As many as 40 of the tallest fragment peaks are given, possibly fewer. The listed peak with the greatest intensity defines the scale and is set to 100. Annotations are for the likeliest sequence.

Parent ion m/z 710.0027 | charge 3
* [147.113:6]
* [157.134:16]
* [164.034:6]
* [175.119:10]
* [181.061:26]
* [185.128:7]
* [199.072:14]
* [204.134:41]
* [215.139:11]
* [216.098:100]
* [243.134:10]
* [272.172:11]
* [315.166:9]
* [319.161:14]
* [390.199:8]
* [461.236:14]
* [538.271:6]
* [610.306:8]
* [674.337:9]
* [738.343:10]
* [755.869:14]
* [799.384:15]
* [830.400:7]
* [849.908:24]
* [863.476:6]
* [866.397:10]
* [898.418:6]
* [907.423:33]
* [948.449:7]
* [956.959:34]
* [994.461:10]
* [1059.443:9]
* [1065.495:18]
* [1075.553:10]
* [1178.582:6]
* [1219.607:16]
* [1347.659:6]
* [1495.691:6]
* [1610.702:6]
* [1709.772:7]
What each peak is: y1 (147.11), y2 (204.13), y3 (319.16), y4 (390.20), y5 (461.24), y8 (863.48), y10 (1075.55), y12 (1219.61), y12 2+ (610.31), y13 (1347.66), y13 2+ (674.34), y14 2+ (755.87), y15 2+ (799.38), y16 2+ (849.91), y17 2+ (907.42), y18 2+ (956.96), b2 (216.10), b3 (315.17), y17-H2O 2+ (898.42), y18-NH3 2+ (948.45), b2-NH3 (199.07)
Top candidate: SQVDTSYQGSPDRFVAADGK 99%
Share of listed intensity explained: 67%
Bond coverage: 14 of 19
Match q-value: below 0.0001
Organism: Frankia alni
Order not shown by the fragments: S1-Q2, G9-S10, P11-D12, R13-V15
Likely also present: EIIAQQAEYAER [z=2] - y1 (175.12), b2 (243.13), y6 (738.34), y7 (866.40), y8 (994.46), y9 (1065.50), y10 (1178.58)

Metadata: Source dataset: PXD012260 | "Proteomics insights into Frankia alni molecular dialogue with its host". The sample originates from Frankia alni ACN14a. Experimental condition: strain: ACN14a. Protease for the digest: trypsin. Run on Q Exactive.